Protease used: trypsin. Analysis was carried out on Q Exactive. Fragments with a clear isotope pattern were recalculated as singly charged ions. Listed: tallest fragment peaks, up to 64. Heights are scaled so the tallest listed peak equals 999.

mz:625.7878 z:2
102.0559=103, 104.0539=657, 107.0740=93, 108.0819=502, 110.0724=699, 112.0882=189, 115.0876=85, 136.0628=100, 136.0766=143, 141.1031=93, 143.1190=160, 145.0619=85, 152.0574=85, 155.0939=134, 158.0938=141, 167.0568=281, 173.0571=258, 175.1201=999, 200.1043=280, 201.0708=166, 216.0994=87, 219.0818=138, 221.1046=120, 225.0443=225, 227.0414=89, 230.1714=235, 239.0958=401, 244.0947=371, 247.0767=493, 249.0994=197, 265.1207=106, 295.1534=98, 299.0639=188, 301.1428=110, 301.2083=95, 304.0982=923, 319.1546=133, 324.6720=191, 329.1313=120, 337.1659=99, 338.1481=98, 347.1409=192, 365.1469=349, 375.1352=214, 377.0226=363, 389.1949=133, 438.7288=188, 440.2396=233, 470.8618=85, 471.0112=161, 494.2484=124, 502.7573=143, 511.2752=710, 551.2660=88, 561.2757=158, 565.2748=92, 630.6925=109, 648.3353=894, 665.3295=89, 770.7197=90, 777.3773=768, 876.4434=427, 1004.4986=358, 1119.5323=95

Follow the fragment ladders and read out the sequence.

The precursor, m/z 625.7878 with charge state 2+, has neutral mass 1249.561 Da.

Start at 19.018 (water plus a proton) and follow the y series from the C-terminus:
y1 175.1201: +156.1023 = R
y3 440.2396: +265.1195 = possibly H + Q
y4 511.2752: +71.0356 = A
y5 648.3353: +137.0601 = H
y6 777.3773: +129.0420 = E
y7 876.4434: +99.0661 = V
y? 1004.4986: +128.0552 = possibly Q, or A + G
y? 1119.5323: +115.0337 = D
Gap from the last y ion to MH+: 131.04 = M

b ladder, starting at 1.007 for a proton, read from the N-terminus:
b2 247.0767: +246.0694 = possibly D + M
b3 304.0982: +57.0215 = G
b4 375.1352: +71.0370 = A

The steps fix MDGAVEHA<gap 265.1195>R, where a mass stands for residues that they leave open.

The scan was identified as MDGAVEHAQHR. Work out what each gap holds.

- QH: calculated 265.117, observed 265.1195
Peptide mass: 1249.562 Da (calculated).

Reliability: 0.99
Identified fragments:
* 102.0559 = imm. E
* 104.0539 = imm. M
* 110.0724 = imm. H
* 112.0882 = imm. R-NH3
* 145.0619 = int. DG-CO
* 158.0938 = y1-NH3
* 173.0571 = int. DG
* 175.1201 = y1
* 200.1043 = int. AQ
* 219.0818 = a2
* 244.0947 = int. DGA
* 247.0767 = b2
* 295.1534 = y2-NH3
* 304.0982 = b3
* 324.6720 = y5++
* 337.1659 = int. HAQ
* 338.1481 = int. EHA
* 347.1409 = a4
* 375.1352 = b4
* 389.1949 = y6++
* 438.7288 = y7++
* 440.2396 = y3
* 494.2484 = y4-NH3
* 502.7573 = y9++
* 511.2752 = y4
* 551.2660 = y10-H2O++
* 648.3353 = y5
* 777.3773 = y6
* 876.4434 = y7
* 1004.4986 = y9
* 1119.5323 = y10